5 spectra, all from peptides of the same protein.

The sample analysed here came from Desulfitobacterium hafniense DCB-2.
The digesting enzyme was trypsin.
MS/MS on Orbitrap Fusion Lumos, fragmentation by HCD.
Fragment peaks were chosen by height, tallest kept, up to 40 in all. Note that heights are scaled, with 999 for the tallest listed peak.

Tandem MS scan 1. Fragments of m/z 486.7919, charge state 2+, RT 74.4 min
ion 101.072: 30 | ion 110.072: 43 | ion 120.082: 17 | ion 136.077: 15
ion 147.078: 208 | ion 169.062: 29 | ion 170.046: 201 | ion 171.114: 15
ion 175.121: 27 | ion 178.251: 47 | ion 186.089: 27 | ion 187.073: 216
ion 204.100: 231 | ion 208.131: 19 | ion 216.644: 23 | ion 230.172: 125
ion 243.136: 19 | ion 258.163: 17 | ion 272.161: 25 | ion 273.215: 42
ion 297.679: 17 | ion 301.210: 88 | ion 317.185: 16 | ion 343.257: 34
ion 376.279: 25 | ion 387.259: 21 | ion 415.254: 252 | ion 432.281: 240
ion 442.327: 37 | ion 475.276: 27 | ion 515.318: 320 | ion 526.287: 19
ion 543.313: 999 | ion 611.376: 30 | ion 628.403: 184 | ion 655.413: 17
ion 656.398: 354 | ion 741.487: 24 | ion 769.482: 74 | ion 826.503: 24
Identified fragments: y1+ +Q 147.078, y2+ +G 204.100, y3+ +L 317.185, b1+ +(tmt)-A 301.210, b2+ +N 415.254, b3+ +Q 543.313, b4+ +I 656.398, b5+ +L 769.482, b6+ +G 826.503, y2-H2O+ 186.089, y2-NH3+ 187.073, b3-NH3+ 526.287, a1+ 273.215, a2+ 387.259, a3+ 515.318, a4+ 628.403, a5+ 741.487, int(LG) 171.114, imm. Q 101.072, whole tag 230.172
Rank 1: (tmt)-ANQILGQ
Reliability: confident, 99%

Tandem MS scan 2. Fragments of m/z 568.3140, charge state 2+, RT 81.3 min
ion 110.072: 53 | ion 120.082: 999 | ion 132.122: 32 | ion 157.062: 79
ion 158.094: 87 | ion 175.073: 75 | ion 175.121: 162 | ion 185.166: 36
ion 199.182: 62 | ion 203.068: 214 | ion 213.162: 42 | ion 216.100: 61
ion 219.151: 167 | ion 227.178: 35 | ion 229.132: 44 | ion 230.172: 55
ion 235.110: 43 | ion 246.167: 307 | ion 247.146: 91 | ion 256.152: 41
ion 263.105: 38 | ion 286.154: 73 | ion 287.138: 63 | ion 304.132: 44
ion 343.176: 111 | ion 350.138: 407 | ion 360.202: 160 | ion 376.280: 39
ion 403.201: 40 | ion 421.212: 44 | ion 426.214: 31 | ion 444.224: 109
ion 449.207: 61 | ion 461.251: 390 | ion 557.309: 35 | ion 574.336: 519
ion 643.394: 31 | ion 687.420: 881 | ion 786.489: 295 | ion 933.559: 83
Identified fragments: y1+ +R 175.121, y4+ +GGA 360.202, y5+ +T 461.251, y6+ +I 574.336, y7+ +L 687.420, y8+ +V 786.489, y9+ +F 933.559, b2+ +SD 203.068, b3+ +F 350.138, b4+ +V 449.207, y1-NH3+ 158.094, y2-NH3+ 229.132, y3-NH3+ 286.154, y4-NH3+ 343.176, y5-NH3+ 444.224, y6-NH3+ 557.309, a2+ 175.073, a4+ 421.212, int(VL-CO) 185.166, int(LI-CO) 199.182, int(VL) 213.162, int(TGG) 216.100, int(FV-CO) 219.151, int(LI) 227.178, int(DF-CO) 235.110, int(FV) 247.146, int(DF) 263.105, int(TGGA) 287.138, imm. F 120.082
Rank 1: SDFVLITGGAR
Reliability: confident, 99%

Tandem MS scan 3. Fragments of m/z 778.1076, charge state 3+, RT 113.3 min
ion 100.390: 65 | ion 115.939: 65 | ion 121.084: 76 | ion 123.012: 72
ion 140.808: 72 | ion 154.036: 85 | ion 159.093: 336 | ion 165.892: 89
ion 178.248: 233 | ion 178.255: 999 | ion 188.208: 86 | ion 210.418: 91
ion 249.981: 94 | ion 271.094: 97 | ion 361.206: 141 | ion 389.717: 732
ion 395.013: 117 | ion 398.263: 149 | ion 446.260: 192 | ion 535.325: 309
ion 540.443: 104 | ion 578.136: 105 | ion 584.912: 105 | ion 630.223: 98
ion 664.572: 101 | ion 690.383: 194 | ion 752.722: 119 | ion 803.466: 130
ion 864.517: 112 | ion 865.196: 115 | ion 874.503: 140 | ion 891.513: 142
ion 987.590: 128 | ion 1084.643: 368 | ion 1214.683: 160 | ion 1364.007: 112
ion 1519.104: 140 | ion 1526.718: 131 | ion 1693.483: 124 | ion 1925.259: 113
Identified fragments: y6+ 690.383, y7+ +L 803.466, y8+ +A 874.503, y9+ +L 987.590, y10+ +P 1084.643, b2+ +(tmt)-PA 398.263, b3+ +H 535.325, b4++ +W 361.206, b5++ +G 389.717, b6+ +L 891.513, b6++ 446.260, imm. W 159.093
Rank 1: (tmt)-PAHWGLVEEPLALSSVLER
Reliability: confident, 99%

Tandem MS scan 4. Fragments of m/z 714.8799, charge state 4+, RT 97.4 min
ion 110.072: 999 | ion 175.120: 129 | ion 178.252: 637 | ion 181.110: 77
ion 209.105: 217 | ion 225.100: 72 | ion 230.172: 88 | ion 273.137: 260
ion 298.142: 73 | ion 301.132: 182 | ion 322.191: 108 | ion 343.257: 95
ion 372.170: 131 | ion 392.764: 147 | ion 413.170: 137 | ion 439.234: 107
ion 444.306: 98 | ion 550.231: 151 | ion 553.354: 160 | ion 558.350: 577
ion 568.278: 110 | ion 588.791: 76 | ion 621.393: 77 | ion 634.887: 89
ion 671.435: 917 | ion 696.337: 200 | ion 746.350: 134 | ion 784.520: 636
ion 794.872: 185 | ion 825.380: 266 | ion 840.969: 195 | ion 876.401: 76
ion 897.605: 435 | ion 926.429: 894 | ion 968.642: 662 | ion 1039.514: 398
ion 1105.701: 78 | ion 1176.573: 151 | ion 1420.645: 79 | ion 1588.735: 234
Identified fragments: y1+ +R 175.120, y3+ +YT 439.234, y4+ +E 568.278, y5+ +Q 696.337, y6+ +E 825.380, y7+ +T 926.429, y8+ +L 1039.514, y9+ +H 1176.573, y9++ 588.791, y11+ +ED 1420.645, y12++ +A 746.350, y13+ +P 1588.735, y13++ 794.872, y14++ +Y 876.401, b1+ +(tmt)-L 343.257, b2+ +T 444.306, b3+ +N 558.350, b4+ +L 671.435, b5+ +L 784.520, b6+ +L 897.605, b7+ +A 968.642, b8+ +H 1105.701, b8++ 553.354, b9++ +Y 634.887, b13++ 840.969, int(AH-CO) 181.110, int(AH) 209.105, int(HY-CO) 273.137, int(PAE) 298.142, int(HY) 301.132, int(LAH) 322.191, int(AHY) 372.170, int(PAED) 413.170, int(PAEDH) 550.231, imm. H 110.072, whole tag 230.172
Rank 1: (tmt)-LTNLLLAHYPAEDHLTEQEYTR
Reliability: confident, 99%

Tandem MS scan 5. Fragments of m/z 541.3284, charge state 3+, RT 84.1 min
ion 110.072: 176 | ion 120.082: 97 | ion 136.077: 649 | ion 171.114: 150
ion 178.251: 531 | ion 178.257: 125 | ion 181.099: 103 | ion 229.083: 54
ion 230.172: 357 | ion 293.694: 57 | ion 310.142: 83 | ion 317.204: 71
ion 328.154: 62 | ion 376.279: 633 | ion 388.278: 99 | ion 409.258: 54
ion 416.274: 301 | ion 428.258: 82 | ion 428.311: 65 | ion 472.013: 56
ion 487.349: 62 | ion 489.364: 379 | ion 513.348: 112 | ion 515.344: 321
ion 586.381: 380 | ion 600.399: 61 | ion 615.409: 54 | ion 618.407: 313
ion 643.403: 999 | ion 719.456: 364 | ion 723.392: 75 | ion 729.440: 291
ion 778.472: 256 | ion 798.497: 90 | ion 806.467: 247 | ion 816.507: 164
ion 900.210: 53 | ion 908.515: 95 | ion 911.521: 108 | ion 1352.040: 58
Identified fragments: y1+ +K(tmt) 376.279, y2+ +I 489.364, y3+ +E 618.407, y4+ +T 719.456, y5+ +P 816.507, b1+ +(tmt)-S 317.204, b2+ +V 416.274, b3+ +V 515.344, b4+ +A 586.381, b5+ +G 643.403, b6+ +Y 806.467, y3-H2O+ 600.399, y5-H2O+ 798.497, a2+ 388.278, a3+ 487.349, a5+ 615.409, a6+ 778.472, int(VA) 171.114, int(PTE-H2O) 310.142, int(PTE) 328.154, imm. Y 136.077, whole tag 230.172
Rank 1: (tmt)-SVVAGYPTEIK(tmt)
Reliability: confident, 99%

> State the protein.
Adenosylcobinamide kinase (Dhaf_3286, B8G2F4).

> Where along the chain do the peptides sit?
SDFVLITGGAR (2-12), PAHWGLVEEPLALSSVLER (55-73), LTNLLLAHYPAEDHLTEQEYTR (90-111), ANQILGQ (166-172), SVVAGYPTEIK (179-189).

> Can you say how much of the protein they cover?
The covered part amounts to 70 of 204 residues (34%).